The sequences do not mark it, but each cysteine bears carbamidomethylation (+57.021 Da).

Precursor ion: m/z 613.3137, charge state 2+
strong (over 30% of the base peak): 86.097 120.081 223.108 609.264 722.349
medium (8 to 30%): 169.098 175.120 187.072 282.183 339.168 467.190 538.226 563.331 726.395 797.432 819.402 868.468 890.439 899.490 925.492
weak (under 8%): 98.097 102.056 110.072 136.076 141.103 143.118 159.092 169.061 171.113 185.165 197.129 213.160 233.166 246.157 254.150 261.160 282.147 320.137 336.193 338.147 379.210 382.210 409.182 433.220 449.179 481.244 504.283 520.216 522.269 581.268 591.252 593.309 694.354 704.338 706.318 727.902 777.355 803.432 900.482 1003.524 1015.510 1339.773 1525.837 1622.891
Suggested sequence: EAHEAAIPALFG (confident, 99%)
Mods: none
Chemical formula: C56H84N14O17
Monoisotopic mass: 1224.6139 Da
Precursor error: -0.8 ppm
Matched intensity: 69%
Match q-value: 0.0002
Protein match: Phosphoribosylformylglycinamidine synthase subunit PurL (purL, A0ABY3Z3V4)
Taxon: Streptomyces rimosus
Order not shown by the fragments: E1-H3, F11-G12
What each peak is: 86.10 (immonium L/I); 102.06 (a_1); 110.07 (immonium H); 120.08 (immonium F); 141.10 (int PA-CO); 169.10 (int PA); 223.11 (y_2); 233.17 (int LF-CO); 261.16 (int LF); 282.18 (int AIP); 320.14 (b_3-H2O); 336.19 (y_3); 338.15 (b_3); 409.18 (int AHEA); 449.18 (b_4-H2O); 467.19 (b_4); 504.28 (y_5); 520.22 (b_5-H2O); 538.23 (b_5); 581.27 (a_6); 591.25 (b_6-H2O); 609.26 (b_6); 694.35 (a_7); 704.34 (b_7-H2O); 722.35 (b_7); 819.40 (b_8); 890.44 (b_9); 1003.52 (b_10)

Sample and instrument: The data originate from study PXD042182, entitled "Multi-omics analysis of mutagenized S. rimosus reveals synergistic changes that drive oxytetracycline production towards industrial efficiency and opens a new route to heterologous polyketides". Sample from Streptomyces rimosus subsp. rimosus. Conditions of this sample: material: cells. The digestion used trypsin. The instrument was Q Exactive HF. Fragment m/z values are singly charged equivalents where a charge could be assigned, and as recorded otherwise.